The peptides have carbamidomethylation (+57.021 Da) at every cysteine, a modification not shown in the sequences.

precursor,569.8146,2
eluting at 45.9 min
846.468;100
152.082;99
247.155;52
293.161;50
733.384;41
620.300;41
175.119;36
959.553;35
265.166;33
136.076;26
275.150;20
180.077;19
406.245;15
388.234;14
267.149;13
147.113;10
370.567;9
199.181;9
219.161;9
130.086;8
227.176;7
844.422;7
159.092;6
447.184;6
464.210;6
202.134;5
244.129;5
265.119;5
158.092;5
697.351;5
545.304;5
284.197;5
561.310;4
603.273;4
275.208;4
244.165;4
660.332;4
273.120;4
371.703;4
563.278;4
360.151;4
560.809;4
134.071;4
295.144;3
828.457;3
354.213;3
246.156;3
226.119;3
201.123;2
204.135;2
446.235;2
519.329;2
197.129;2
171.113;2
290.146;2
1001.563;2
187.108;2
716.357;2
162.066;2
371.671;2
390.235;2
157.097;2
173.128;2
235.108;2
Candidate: [Acetyl]-HLLIGVSSDR - 0.99
Mods: acetylation on the N-terminus
Theoretical neutral mass: 1137.6142 Da
Backbone bonds with an ion: 8 of 9
Observed mass: 1137.615 Da
Stretches of unproven order: none
Annotated peaks:
152.082 → a1
157.097 → GV internal
158.092 → y1-NH3
171.113 → IG internal
175.119 → y1
180.077 → b1
187.108 → VS internal
199.181 → LL-CO internal
226.119 → GVS-H2O internal
227.176 → LL internal
244.129 → GVS internal
265.166 → a2
273.120 → y2-NH3
275.150 → b2-H2O
284.197 → LIG internal
290.146 → y2
293.161 → b2
360.151 → y3-NH3
388.234 → b3-H2O
406.245 → b3
447.184 → y4-NH3
464.210 → y4
519.329 → b4
560.809 → p-H2O++
561.310 → p-H2O++ M+1
563.278 → y5
603.273 → y6-NH3
620.300 → y6
716.357 → y7-NH3
733.384 → y7
828.457 → y8-H2O
846.468 → y8
959.553 → y9

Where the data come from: Derived from Homo sapiens. The sample: clinical group: histologically normal; time: fetal; material: heart; extract: SDS-PAGE gel protein fractionation; method: gel fractionation, LTQ Orbitrap Velos; fraction: 19. Proteins were cut into peptides with trypsin. The method of fragmentation was HCD.